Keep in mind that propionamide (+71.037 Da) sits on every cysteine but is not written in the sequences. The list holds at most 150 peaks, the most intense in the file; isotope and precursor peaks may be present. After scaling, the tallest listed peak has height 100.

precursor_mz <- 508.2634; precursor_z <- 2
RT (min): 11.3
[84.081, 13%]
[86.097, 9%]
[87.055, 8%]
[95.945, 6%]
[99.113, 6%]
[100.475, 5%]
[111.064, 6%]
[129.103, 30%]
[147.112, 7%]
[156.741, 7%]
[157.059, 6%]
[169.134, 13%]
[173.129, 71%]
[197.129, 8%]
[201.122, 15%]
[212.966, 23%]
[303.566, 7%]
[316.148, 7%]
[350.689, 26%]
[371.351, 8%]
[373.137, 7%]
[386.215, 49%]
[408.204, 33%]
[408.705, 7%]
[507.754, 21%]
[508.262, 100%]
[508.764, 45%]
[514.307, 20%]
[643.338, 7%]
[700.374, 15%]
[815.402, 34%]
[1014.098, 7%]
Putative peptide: SLDGEKPGGR [highly likely]
Explained intensity: 71%; Bond coverage: 4 of 9; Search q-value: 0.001; Taxon: Bos taurus; Neutral mass: 1014.512 Da
Fragment ions: p 2+ (508.262); a2 (173.129); y4 (386.215); p 2+ iso1 (508.764); y8 (815.402); y8 2+ (408.204); y7 2+ (350.689); y5 (514.307); y7 (700.374); b2 (201.122); imm K-NH3 (84.081); imm L/I (86.097); b3 (316.148); y8 2+ iso1 (408.705)

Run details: Material from Bos taurus was analysed. Sample conditions: strain: German Holstein; material: kidney cortex and medulla; medium: total mixed ration, 15% crude protein. Proteolysis was carried out with trypsin. Tandem mass spectra were obtained on Q Exactive HF.